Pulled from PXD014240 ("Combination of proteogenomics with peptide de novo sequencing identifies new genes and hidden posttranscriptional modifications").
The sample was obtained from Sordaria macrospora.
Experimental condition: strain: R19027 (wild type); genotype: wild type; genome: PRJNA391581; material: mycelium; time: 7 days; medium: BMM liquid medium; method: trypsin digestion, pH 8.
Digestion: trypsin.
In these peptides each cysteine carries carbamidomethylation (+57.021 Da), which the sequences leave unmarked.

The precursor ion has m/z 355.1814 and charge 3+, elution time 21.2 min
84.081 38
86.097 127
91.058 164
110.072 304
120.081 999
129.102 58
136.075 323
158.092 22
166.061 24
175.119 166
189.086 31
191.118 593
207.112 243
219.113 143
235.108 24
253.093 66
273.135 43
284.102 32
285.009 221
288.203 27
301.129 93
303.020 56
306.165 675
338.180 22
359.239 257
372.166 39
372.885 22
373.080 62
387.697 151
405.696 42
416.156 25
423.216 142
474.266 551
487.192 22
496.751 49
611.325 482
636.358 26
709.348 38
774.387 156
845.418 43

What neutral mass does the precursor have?
(m/z − 1.00728) × 3 = 1062.522 Da.

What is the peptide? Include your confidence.
AFAYHDALR
Chance of being right: 0.99
Competing matches: nothing close

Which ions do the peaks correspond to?
120.081: imm(F) | 306.165: y5²⁺ | 191.118: a2 | 474.266: y4 | 611.325: y5 | 136.075: imm(Y) | 110.072: imm(H) | 359.239: y3 | 207.112: AY-CO internal | 175.119: y1 | 774.387: y6 | 387.697: y6²⁺ | 219.113: b2 | 423.216: y7²⁺ | 86.097: imm(L/I) | 301.129: YH internal | 253.093: HD internal | 496.751: y8²⁺ | 845.418: y7 | 273.135: YH-CO internal | 372.166: AYH internal | 288.203: y2 | 416.156: YHD internal | 235.108: AY internal | 487.192: AYHD internal | 158.092: y1-NH3

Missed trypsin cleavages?
Zero missed sites.